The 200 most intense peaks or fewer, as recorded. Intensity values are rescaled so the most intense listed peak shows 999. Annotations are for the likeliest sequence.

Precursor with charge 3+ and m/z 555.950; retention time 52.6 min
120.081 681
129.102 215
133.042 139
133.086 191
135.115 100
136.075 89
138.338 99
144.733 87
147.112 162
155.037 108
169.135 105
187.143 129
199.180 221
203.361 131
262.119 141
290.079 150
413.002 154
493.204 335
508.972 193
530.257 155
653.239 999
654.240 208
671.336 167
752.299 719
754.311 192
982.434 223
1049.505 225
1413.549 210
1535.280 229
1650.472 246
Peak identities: {"147.112": "y_1 +K", "493.204": "y_4 +GC[Carbamidomethyl]E", "653.239": "y_5 +C[Carbamidomethyl]", "752.299": "y_6 +V", "1049.505": "y_9 +ALL", "129.102": "y_1-H2O", "671.336": "b_6-NH3", "199.180": "a_2", "262.119": "NF internal", "290.079": "C[Carbamidomethyl]E internal", "120.081": "immonium F", "133.042": "immonium C(cam)", "654.240": "y_5 M+1"}
Possible sequences: {"ILENFALLVC[Carbamidomethyl]GC[Carbamidomethyl]EK": "90%"}
Explained intensity: 62%
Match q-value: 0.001
From protein: GMP synthase [glutamine-hydrolyzing] (guaA, O25165)
Species: Helicobacter pylori
Precursor neutral mass: 1664.828 Da
Order not fixed by the main ion series: I1-F5, A6-L8, G11-E13

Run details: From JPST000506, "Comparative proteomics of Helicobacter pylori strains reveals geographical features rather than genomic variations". Conditions of this sample: organism: Helicobacter pylori. Cleavage enzyme: trypsin.